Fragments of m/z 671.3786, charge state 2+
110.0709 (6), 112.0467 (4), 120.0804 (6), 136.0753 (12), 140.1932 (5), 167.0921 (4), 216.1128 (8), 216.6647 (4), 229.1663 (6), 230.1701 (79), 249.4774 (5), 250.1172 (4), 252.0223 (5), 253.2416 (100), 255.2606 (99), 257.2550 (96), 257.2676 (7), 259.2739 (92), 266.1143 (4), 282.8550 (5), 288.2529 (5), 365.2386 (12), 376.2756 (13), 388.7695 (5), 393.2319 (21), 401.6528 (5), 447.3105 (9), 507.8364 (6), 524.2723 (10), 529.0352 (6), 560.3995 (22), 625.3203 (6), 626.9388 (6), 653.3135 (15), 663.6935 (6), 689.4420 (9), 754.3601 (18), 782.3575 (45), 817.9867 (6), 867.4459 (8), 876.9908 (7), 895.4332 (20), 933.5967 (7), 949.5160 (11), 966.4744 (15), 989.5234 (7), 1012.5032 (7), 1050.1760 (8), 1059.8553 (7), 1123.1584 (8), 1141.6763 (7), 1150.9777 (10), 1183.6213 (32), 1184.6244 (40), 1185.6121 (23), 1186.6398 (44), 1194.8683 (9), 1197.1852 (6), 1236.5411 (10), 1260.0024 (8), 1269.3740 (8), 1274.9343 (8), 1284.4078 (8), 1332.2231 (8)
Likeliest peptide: [TMT6plex]-YMEEIAK[TMT6plex]
Match confidence: 99%
Calculated mass: 1340.7416 Da
Bonds covered: 6 of 6
Precursor neutral mass: 1340.743 Da
Stretches of unproven order: none
Fragment assignments:
376.2756: y1
447.3105: y2
560.3995: y3
689.4420: y4
949.5160: y6
393.2319: b1
524.2723: b2
653.3135: b3
782.3575: b4
895.4332: b5
966.4744: b6
365.2386: a1
625.3203: a3
754.3601: a4
867.4459: a5
136.0753: immonium Y
230.1701: tag ion

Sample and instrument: The sample under study is from Mytilus galloprovincialis. Sample details: run type: fraction series; material: gills; mixed conditions: control, solvent control (acetone) and TDCPP 10 µg/L at 7 and 28 days; extract: high pH reversed-phase peptide fraction; fraction: fraction 3. Proteolysis was carried out with trypsin. Acquisition instrument: LTQ Orbitrap Elite.